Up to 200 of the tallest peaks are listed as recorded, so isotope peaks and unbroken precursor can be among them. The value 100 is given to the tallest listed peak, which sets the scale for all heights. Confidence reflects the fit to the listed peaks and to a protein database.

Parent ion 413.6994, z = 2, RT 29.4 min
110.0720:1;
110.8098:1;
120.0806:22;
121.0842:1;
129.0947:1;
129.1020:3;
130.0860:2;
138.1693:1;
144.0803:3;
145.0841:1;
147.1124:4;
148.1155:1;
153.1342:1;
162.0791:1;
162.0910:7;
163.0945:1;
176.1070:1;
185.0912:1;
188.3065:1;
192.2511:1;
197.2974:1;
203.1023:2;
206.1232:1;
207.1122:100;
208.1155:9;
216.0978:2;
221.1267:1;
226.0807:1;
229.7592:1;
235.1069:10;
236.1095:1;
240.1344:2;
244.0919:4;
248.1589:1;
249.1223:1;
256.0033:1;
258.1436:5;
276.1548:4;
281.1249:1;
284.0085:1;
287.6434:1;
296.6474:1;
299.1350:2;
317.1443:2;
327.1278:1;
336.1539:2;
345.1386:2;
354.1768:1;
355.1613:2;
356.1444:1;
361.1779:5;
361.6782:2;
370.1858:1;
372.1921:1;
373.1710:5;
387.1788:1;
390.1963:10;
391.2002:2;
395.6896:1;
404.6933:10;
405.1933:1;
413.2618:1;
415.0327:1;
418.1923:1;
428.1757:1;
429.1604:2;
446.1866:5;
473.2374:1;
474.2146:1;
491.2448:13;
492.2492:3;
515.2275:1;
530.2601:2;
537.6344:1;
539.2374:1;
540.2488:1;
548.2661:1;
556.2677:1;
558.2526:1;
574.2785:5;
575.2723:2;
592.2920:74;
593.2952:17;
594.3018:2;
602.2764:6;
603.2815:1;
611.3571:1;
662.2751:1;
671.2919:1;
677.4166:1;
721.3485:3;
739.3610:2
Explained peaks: 120.0806 imm F, 121.0842 imm F M+1, 129.1020 y1-H2O, 130.0860 y1-NH3, 147.1124 y1, 148.1155 y1 M+1, 185.0912 TT-H2O internal, 203.1023 TT internal, 207.1122 a2, 208.1155 a2 M+1, 216.0978 TN internal, 221.1267 FT-CO internal, 226.0807 NE-H2O internal, 235.1069 b2, 236.1095 b2 M+1, 244.0919 NE internal, 249.1223 FT internal, 258.1436 y2-H2O, 276.1548 y2, 287.6434 y5-H2O^2, 296.6474 y5^2, 299.1350 TTN-H2O internal, 317.1443 TTN internal, 327.1278 TNE-H2O internal, 336.1539 b3, 345.1386 TNE internal, 361.1779 y6-H2O^2, 361.6782 y6-H2O^2 M+1, 370.1858 y6^2, 373.1710 y3-NH3, 390.1963 y3, 391.2002 y3 M+1, 404.6933 precursor-H2O^2, 405.1933 precursor-H2O^2 M+1, 446.1866 TTNE internal, 473.2374 y4-H2O, 474.2146 y4-NH3, 491.2448 y4, 492.2492 y4 M+1, 574.2785 y5-H2O, 592.2920 y5, 593.2952 y5 M+1, 594.3018 y5 M+2, 662.2751 b6-H2O, 721.3485 y6-H2O, 739.3610 y6
Proposed peptide: SFTTNEK (secure, 99%)
Chemical formula: C35H55N9O14
Calculated mass: 825.3868 Da
Precursor mass error: -3.1 ppm
Bonds covered: 6 of 6
Protein match: Tripartite motif-containing protein 29 (TRIM29, Q14134)
Protein's organism: Homo sapiens
Observed mass: 825.384 Da
Order taken from the database: none

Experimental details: Organism of origin: Homo sapiens. Protein cleavage by trypsin. Method used for fragmentation: HCD.